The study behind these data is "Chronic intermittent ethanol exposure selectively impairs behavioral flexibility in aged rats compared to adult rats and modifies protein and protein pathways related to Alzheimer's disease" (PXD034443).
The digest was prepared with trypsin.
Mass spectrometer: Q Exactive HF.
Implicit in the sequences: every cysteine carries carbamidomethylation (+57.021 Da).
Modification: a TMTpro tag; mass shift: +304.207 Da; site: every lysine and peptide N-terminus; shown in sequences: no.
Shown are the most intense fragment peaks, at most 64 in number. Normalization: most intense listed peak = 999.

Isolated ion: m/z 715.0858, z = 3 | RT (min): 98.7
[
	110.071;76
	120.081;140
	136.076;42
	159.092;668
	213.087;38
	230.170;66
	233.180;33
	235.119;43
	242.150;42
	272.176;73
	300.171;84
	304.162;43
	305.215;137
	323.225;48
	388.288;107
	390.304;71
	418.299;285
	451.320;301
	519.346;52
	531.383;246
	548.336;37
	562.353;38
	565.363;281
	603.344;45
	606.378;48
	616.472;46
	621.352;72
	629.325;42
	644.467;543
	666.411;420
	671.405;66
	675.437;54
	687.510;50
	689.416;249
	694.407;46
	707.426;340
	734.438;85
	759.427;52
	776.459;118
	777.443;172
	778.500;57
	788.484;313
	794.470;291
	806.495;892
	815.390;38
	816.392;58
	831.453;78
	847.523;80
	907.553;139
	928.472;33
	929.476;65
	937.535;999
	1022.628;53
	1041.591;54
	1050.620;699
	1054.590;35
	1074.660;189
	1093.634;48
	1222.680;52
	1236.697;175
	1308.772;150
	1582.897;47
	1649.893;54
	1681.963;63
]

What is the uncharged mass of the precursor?
Take the m/z, subtract 1.00728, multiply what remains by 3, and you get 2142.236 Da.

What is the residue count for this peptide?
Length: 13 residues.

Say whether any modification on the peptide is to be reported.
No.

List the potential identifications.
1. LTSTVMLWLQTNK, 0.99

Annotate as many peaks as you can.
159.092 imm W
242.150 int. LQ
272.176 int. LW-CO
300.171 int. LW
305.215 tag ion
390.304 a1
418.299 b1
451.320 y1
519.346 b2
548.336 y2-NH3
565.363 y2
606.378 b3
666.411 y3
689.416 b4-H2O
707.426 b4
776.459 y4-H2O
777.443 y4-NH3
778.500 a5
788.484 b5-H2O
794.470 y4
806.495 b5
907.553 y5
937.535 b6
1022.628 a7
1050.620 b7
1093.634 y6
1236.697 b8

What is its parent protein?
F-actin-capping protein subunit beta (Capzb, Q5XI32), residues 169 to 181.

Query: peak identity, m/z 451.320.
m/z: 451.320 | Ion: y1 | Description: the last residue (K), charge 1+

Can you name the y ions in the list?
y1, y2, y3, y4, y5 and y6.

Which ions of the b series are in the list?
b1, b2, b3, b4, b5, b6, b7 and b8.